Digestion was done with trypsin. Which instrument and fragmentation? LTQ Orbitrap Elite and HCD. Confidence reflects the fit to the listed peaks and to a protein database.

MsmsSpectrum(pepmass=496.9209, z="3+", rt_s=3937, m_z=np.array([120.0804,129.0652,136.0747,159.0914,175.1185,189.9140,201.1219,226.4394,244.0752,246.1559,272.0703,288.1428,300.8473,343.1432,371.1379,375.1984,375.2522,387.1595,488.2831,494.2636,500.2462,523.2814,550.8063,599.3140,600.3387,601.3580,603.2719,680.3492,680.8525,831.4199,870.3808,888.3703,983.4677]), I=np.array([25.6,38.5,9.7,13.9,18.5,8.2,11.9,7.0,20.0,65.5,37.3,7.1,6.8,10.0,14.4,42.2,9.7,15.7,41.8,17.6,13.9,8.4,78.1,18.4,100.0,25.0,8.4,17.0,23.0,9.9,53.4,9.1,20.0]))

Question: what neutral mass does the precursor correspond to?
First m/z − 1.00728, then × 3: 1487.741 Da.

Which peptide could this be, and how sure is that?
EC[Carbamidomethyl]VLRDDLLEAR (99%)

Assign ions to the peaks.
y1 at 175.12, y2 at 246.16, y3 at 375.20, y4 at 488.28, y7 at 831.42, y8++ at 494.26, y9++ at 550.81, y10++ at 600.34, y11++ at 680.35, b2-H2O at 272.07, b3-H2O at 371.14, b7-H2O at 870.38, b8-H2O at 983.47, int. RDD at 387.16, int. LRDD at 500.25, y11++ isotope at 680.85

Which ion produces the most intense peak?
At m/z 600.3387: y10++, corresponding to the last 10 residues (VLRDDLLEAR), charge 2+.

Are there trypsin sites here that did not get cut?
The peptide has 1, after R5.